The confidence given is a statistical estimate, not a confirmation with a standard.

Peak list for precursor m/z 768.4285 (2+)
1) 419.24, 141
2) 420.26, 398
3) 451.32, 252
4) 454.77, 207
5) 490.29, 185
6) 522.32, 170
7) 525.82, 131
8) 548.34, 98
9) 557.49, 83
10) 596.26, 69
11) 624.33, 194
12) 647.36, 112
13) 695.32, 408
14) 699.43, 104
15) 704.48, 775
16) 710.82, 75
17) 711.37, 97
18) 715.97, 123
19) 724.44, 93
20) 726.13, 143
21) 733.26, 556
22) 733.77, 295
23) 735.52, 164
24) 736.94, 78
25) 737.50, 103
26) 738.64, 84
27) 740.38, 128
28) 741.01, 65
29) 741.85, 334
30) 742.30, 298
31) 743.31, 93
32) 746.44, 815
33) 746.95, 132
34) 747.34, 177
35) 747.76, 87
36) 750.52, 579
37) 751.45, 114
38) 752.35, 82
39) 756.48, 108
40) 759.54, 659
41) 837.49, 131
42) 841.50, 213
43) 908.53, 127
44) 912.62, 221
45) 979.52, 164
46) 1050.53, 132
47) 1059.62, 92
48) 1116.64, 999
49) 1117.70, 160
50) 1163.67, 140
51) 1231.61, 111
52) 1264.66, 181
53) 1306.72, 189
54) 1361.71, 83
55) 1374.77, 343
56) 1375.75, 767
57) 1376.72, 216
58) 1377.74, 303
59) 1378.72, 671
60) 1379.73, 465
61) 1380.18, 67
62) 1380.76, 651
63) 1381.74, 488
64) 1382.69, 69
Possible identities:
1. (tmtpro)-DGFAAAAAALTPR - firm, 99%
Mods: a TMTpro tag on the N-terminus
Calculated mass: 1534.8428 Da
Intensity explained: 29%
Cleavages seen: 11 of 12
Protein: Aminoglycoside phosphotransferase domain-containing protein (KY5_6316c, A0A291QIM6)
Position in protein: 154-166
Organism: Streptomyces formicae
Neutral mass: 1534.842 Da
Order taken from the database: none
Ion assignments:
1) 419.24, 141 = n/a
2) 420.26, 398 = b1
3) 451.32, 252 = n/a
4) 454.77, 207 = n/a
5) 490.29, 185 = n/a
6) 522.32, 170 = n/a
7) 525.82, 131 = n/a
8) 548.34, 98 = n/a
9) 557.49, 83 = y5
10) 596.26, 69 = a3
11) 624.33, 194 = b3
12) 647.36, 112 = n/a
13) 695.32, 408 = b4
14) 699.43, 104 = y7
15) 704.48, 775 = n/a
16) 710.82, 75 = n/a
17) 711.37, 97 = n/a
18) 715.97, 123 = n/a
19) 724.44, 93 = n/a
20) 726.13, 143 = n/a
21) 733.26, 556 = n/a
22) 733.77, 295 = n/a
23) 735.52, 164 = n/a
24) 736.94, 78 = n/a
25) 737.50, 103 = n/a
26) 738.64, 84 = n/a
27) 740.38, 128 = n/a
28) 741.01, 65 = n/a
29) 741.85, 334 = n/a
30) 742.30, 298 = n/a
31) 743.31, 93 = n/a
32) 746.44, 815 = n/a
33) 746.95, 132 = n/a
34) 747.34, 177 = n/a
35) 747.76, 87 = n/a
36) 750.52, 579 = n/a
37) 751.45, 114 = n/a
38) 752.35, 82 = n/a
39) 756.48, 108 = n/a
40) 759.54, 659 = precursor-H2O++
41) 837.49, 131 = b6
42) 841.50, 213 = y9
43) 908.53, 127 = b7
44) 912.62, 221 = y10
45) 979.52, 164 = b8
46) 1050.53, 132 = b9
47) 1059.62, 92 = y11
48) 1116.64, 999 = y12
49) 1117.70, 160 = y12 isotope
50) 1163.67, 140 = b10
51) 1231.61, 111 = n/a
52) 1264.66, 181 = b11
53) 1306.72, 189 = n/a
54) 1361.71, 83 = b12
55) 1374.77, 343 = n/a
56) 1375.75, 767 = n/a
57) 1376.72, 216 = n/a
58) 1377.74, 303 = n/a
59) 1378.72, 671 = n/a
60) 1379.73, 465 = n/a
61) 1380.18, 67 = n/a
62) 1380.76, 651 = n/a
63) 1381.74, 488 = n/a
64) 1382.69, 69 = n/a

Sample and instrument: The sample was taken from Streptomyces formicae. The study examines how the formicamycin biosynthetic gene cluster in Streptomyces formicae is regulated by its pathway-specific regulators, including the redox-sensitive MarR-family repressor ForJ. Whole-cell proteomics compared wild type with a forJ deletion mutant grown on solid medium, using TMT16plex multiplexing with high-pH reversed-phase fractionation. Sample details: material: whole-cell biomass; medium: SFM agar; time: 5 days growth. The digest was prepared with trypsin. The mass spectrometer used was Orbitrap Eclipse, with CID as the fragmentation method. Expect fragment mass errors of up to 0.5 m/z.